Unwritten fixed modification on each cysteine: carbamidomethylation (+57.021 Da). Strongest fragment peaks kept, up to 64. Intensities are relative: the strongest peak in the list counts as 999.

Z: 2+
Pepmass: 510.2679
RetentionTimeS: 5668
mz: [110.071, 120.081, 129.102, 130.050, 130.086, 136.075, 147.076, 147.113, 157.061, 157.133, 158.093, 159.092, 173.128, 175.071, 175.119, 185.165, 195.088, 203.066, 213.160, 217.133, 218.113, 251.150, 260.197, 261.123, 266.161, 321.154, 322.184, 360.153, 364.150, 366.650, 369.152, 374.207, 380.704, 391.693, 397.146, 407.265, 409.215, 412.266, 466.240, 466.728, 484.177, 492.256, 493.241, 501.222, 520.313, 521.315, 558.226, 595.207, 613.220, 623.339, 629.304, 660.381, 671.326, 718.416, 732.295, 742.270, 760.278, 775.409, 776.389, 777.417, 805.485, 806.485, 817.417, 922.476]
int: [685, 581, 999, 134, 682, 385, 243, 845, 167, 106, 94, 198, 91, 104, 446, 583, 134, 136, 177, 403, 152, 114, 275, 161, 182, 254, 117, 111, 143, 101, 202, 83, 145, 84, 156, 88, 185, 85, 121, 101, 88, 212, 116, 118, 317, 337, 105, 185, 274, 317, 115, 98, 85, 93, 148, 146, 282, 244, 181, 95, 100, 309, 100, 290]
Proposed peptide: PFDFTHKK
How sure: 98%
Modified residues: none; Calculated mass: 1018.5236 Da; Mass error: -2.3 ppm; Share of listed intensity explained: 37%; Bonds covered: 5 of 7; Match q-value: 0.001; Source protein: Elongation factor G, mitochondrial (Gfm1, Q8K0D5); Protein positions: 534-541; Residues the ladder does not order: F4-T5, H6-K7
Fragment annotation:
y1: 147.113
y3: 412.266
y5: 660.381
y6: 775.409
y7: 922.476
b3: 360.153
y1-H2O: 129.102
y1-NH3: 130.086
y5-NH3++: 322.184
a2: 217.133
int(DFT): 364.150
immonium H: 110.071
immonium F: 120.081

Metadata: Material from Mus musculus was analysed. The proteins underwent trypsin digestion. Spectra were acquired by HCD fragmentation; the instrument was Orbitrap Exploris 480.